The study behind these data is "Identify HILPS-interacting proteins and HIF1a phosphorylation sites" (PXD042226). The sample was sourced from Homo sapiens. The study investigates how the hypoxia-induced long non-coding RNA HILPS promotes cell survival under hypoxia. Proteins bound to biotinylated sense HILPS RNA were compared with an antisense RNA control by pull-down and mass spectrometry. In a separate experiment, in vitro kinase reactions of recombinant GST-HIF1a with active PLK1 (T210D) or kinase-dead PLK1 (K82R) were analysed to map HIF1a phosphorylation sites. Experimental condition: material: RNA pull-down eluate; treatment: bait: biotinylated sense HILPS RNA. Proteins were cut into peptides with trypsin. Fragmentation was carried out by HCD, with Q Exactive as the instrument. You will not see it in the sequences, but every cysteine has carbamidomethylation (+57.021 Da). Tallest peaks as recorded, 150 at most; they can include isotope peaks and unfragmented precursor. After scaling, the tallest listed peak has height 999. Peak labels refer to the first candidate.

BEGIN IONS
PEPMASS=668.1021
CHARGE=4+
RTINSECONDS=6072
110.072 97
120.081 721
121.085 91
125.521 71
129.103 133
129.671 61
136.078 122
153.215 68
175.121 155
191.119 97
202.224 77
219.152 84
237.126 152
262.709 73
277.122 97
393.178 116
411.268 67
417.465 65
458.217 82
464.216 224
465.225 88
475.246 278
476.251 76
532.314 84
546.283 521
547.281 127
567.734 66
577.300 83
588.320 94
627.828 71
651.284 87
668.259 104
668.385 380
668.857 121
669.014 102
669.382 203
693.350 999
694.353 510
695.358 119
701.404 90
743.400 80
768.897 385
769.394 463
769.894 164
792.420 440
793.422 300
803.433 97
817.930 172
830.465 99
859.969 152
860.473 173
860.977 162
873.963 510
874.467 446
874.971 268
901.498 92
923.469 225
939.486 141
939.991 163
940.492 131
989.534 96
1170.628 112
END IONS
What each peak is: 120.081 (imm. F); 121.085 (imm. F isotope); 136.078 (imm. Y); 175.121 (y1); 237.126 (a2); 393.178 (b3); 458.217 (y3-NH3); 464.216 (b4); 475.246 (y3); 476.251 (YQAI internal); 546.283 (y4); 547.281 (y4 isotope); 577.300 (b5); 588.320 (PLMVF internal); 693.350 (y5); 694.353 (y5 isotope); 695.358 (y5 2nd isotope); 768.897 (b13(2+)); 769.394 (b13(2+) isotope); 769.894 (b13(2+) 2nd isotope); 792.420 (y6); 793.422 (y6 isotope); 873.963 (b15(2+)); 874.467 (b15(2+) isotope); 874.971 (b15(2+) 2nd isotope); 923.469 (y7); 939.486 (b16(2+)); 939.991 (b16(2+) isotope); 940.492 (b16(2+) 2nd isotope)
Leading candidate: TYQAIKDFNREGLPLMVFANWR (confidence 90%)
Modifications: none
Molecular formula: C123H185N33O32S
Theoretical neutral mass: 2668.3584 Da
Matched intensity: 69%
Backbone bonds with an ion: 10 of 21
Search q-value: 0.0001
Protein: Acetyl-CoA carboxylase 1 (ACACA, Q13085)
Organism: Homo sapiens
Residues the ladder does not order: T1-Q3, K6-L13, P14-L15, N20-W21